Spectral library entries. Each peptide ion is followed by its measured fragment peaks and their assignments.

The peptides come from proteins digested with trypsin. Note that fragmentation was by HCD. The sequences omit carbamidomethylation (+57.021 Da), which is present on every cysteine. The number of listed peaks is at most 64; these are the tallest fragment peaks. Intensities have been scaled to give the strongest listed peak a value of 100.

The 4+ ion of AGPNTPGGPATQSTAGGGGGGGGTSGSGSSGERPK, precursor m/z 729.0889
163.060 <7%> / 168.065 <8%> / 171.076 <4%> / 198.088 <4%> / 204.086 <25%> / 212.103 <12%> (int PN) /
227.731 <15%> / 227.747 <58%> / 244.165 <5%> (y2) / 269.124 <4%> (int GPN) / 271.082 <4%> / 295.140 <9%> /
325.110 <14%> / 340.162 <6%> (b4) / 366.140 <7%> / 380.191 <4%> (int PGGPA) / 382.146 <5%> / 400.267 <5%> (y3) /
406.171 <4%> / 423.198 <19%> (b5-H2O) / 424.183 <8%> (b5-NH3) / 441.209 <23%> (b5) / 463.229 <5%> / 516.743 <4%> /
535.910 <6%> (y20³⁺) / 560.264 <5%> / 568.767 <5%> / 593.274 <7%> (y22³⁺) / 601.284 <9%> / 609.297 <5%> /
610.288 <8%> / 622.951 <5%> / 645.805 <19%> / 652.302 <5%> (b8) / 660.810 <5%> (y15²⁺) / 673.360 <5%> (y6) /
689.321 <8%> (y16²⁺) / 696.333 <4%> / 717.830 <13%> (y17²⁺) / 720.083 <13%> / 720.333 <29%> / 720.584 <19%> /
724.586 <11%> (precursor-H2O⁴⁺) / 746.342 <19%> (y18²⁺) / 761.357 <4%> / 774.851 <30%> (y19²⁺) / 803.363 <100%> (y20²⁺) / 817.417 <7%> (y8) /
819.381 <5%> / 820.391 <6%> (b10) / 825.048 <10%> (y30³⁺) / 825.382 <18%> (y30³⁺ 13C) / 838.882 <36%> (y21²⁺) / 857.913 <4%> /
889.407 <11%> (y22²⁺) / 903.432 <4%> (b11-H2O) / 904.445 <6%> (y9) / 922.435 <4%> / 932.925 <9%> (y23²⁺) / 961.464 <14%> (y10) /
1048.498 <14%> (y11) / 1149.553 <5%> (y12) / 1206.572 <4%> (y13) / 1263.597 <4%> (y14)
P(correct): 0.99